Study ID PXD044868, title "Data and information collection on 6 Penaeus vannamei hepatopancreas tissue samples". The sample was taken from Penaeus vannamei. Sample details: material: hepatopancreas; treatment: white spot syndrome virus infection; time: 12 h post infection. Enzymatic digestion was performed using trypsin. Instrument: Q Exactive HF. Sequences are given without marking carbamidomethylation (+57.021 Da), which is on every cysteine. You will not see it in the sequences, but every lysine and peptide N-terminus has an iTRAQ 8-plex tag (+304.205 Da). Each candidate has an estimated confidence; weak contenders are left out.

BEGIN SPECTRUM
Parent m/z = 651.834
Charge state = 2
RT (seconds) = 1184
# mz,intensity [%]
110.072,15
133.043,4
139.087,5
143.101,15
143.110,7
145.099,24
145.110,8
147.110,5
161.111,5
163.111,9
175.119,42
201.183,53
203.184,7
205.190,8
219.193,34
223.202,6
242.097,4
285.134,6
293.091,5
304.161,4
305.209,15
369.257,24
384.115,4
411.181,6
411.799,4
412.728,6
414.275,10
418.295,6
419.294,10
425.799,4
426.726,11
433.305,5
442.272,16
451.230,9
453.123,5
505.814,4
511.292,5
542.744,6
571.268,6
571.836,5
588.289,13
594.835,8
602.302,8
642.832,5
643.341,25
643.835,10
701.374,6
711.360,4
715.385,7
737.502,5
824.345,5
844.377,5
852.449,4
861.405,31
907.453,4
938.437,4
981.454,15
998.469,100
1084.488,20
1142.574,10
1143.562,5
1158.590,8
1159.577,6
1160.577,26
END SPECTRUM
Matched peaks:
immonium H: 110.072
immonium C(cam): 133.043
y1: 175.119
y2: 304.161
internal CIH: 411.181
a1: 414.275
b4 2+: 426.726
b1: 442.272
y3: 451.230
y4-NH3: 571.268
y4: 588.289
b2: 602.302
prec-H2O 2+: 642.832
y5: 701.374
b3: 715.385
y6-NH3: 844.377
b4: 852.449
y6: 861.405
Possible peptides:
1. HCIHFER (0.99)
PTMs: only the fixed ones | Molecular formula: C50[13C]7H87N18[15N]O14S | Share of listed intensity explained: 27% | Bond coverage: 6 of 6 | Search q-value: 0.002 | Protein match: Putative basement membrane-specific heparan sulfate proteoglycan core protein-like (C7M84_024879, A0A423TZT5) | Protein positions: 257-263 | Species: Penaeus vannamei | Precursor neutral mass: 1301.653 Da | Residues the ladder does not order: none